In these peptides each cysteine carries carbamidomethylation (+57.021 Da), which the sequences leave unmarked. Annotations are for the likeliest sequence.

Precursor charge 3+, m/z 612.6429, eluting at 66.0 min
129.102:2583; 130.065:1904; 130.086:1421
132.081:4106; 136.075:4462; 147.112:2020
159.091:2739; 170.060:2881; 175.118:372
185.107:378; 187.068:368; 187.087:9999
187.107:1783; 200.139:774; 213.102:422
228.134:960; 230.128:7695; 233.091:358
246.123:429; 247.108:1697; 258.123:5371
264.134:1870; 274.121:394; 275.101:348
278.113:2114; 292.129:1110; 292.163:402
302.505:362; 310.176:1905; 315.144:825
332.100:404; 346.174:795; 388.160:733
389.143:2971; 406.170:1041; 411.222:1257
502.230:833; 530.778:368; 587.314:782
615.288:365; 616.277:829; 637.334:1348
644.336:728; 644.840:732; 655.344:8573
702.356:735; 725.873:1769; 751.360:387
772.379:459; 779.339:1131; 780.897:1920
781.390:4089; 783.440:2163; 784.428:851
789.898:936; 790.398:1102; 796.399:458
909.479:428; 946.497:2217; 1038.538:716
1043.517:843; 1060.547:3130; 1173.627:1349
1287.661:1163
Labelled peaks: y1 at 147.112, y2 at 310.176, y3 at 411.222, y5 at 655.344, y6 at 783.440, y7 at 946.497, y8 at 1060.547, y8++ at 530.778, y9 at 1173.627, y9++ at 587.314, y10 at 1287.661, y10++ at 644.336, y11++ at 725.873, y12++ at 789.898, b2 at 258.123, y1-H2O at 129.102, y1-NH3 at 130.086, y2-H2O at 292.163, y5-H2O at 637.334, y8-NH3 at 1043.517, y12-H2O++ at 780.897, y12-NH3++ at 781.390, a2 at 230.128, int. NL-CO at 200.139, int. NL at 228.134, int. QY-CO at 264.134, int. YN at 278.113, int. QY at 292.129, int. WQ at 315.144, int. PFT at 346.174, int. QYN at 406.170, Y immonium at 136.075, W immonium at 159.091, y10++ isotope at 644.840, y12++ isotope at 790.398
Potential peptides:
- AWQYNLNYKPFTYK (0.99)
Modified residues: none; Elemental formula: C90H122N20O22; Theoretical neutral mass: 1834.9043 Da; Error: +1.4 ppm; Intensity explained: 66%; Backbone bonds with an ion: 11 of 13; Measured neutral mass: 1834.907 Da

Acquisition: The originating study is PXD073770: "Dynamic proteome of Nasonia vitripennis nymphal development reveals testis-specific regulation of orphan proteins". The sample derives from Nasonia vitripennis. Digest: trypsin. Instrument for these spectra: Q Exactive HF.